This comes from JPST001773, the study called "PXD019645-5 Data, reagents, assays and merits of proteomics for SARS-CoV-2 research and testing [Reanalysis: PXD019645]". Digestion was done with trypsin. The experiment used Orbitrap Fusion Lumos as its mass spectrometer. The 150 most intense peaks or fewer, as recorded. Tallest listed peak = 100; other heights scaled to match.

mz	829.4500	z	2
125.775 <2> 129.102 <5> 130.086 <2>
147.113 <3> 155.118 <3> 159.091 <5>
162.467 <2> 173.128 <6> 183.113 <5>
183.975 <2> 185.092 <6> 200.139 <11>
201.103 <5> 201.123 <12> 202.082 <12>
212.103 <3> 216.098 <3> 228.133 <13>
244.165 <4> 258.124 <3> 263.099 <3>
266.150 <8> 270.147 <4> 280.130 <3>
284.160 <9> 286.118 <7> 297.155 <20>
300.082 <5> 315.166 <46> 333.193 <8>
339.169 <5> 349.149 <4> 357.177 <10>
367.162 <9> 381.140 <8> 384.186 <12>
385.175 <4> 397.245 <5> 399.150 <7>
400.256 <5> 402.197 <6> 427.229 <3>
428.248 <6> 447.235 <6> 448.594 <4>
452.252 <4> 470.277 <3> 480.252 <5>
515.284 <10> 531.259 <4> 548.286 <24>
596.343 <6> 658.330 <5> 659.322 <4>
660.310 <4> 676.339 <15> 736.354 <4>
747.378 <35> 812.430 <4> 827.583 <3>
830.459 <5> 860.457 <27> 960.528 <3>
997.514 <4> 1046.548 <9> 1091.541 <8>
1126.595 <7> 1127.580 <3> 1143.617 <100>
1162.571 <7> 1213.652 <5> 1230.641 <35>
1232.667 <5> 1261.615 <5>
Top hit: LSNLSPSVIAQTNWK, 0.99
Molecular formula: C74H120N20O23; Calculated mass: 1656.8835 Da; Backbone bonds with an ion: 12 of 14; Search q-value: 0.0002; Residues the ladder does not order: L1-S2, S7-V8
What each peak is: y1+ +K 147.113, y2+ +W 333.193, y3+ +N 447.235, y4+ +T 548.286, y5+ +Q 676.339, y6+ +A 747.378, y7+ +I 860.457, y9+ +SV 1046.548, y10+ +P 1143.617, y11+ +S 1230.641, b2+ +LS 201.123, b3+ +N 315.166, b4+ +L 428.248, b5+ +S 515.284, y1-H2O+ 129.102, y1-NH3+ 130.086, y4-NH3+ 531.259, y5-H2O+ 658.330, y5-NH3+ 659.322, y10-NH3+ 1126.595, b2-H2O+ 183.113, b3-H2O+ 297.155, a2+ 173.128, a4+ 400.256, int SP 185.092, int NL-CO 200.139, int SN 202.082, int TN 216.098, int NL 228.133, int PSV-H2O 266.150, int PSV 284.160, int PSVI 397.245, int SNLS 402.197, int PSVIAQ 596.343, imm(W) 159.091